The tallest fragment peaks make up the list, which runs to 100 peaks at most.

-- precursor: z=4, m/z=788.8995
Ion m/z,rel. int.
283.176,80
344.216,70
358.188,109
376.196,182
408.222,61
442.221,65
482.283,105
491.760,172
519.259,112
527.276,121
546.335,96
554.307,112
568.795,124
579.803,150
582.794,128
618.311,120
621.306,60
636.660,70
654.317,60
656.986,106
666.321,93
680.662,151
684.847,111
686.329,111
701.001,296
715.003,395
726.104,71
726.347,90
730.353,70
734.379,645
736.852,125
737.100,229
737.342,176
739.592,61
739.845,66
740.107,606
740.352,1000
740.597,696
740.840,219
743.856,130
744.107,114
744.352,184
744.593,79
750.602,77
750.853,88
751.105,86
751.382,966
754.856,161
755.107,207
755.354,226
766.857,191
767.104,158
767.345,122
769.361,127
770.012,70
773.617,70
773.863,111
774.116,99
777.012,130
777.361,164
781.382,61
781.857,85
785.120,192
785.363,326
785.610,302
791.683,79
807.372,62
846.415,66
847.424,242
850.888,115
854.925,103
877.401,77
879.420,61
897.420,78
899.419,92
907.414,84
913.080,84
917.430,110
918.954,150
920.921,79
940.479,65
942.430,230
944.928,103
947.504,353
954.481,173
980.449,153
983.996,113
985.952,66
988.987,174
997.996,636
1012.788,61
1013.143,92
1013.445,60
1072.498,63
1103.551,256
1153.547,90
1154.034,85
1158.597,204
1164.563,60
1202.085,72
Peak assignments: {"y_4": 482.283, "y_7 +PGD": 751.382, "y_7++": 376.196, "y_9 +PV": 947.504, "y_11 +PN": 1158.597, "y_11++": 579.803, "b_13++": 684.847, "b_14++ +V": 734.379, "b_17++ +PGS": 854.925, "b_18++ +Q": 918.954, "b_19++ +A": 954.481, "b_19+++": 636.660, "b_20++ +S": 997.996, "b_22++ +PN": 1103.551, "b_17-NH3++": 846.415, "b_20-H2O++": 988.987, "PNPV internal": 408.222}
Call: AARPEIADRATSEVPGSQASPNPVPGDGLHR (very likely)
Calculated mass: 3151.5759 Da
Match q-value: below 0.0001

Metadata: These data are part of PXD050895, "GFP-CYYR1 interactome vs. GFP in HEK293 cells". This one is from Homo sapiens. The proteins underwent trypsin digestion. The measurements used Q Exactive HF-X as the mass spectrometer and HCD for fragmentation.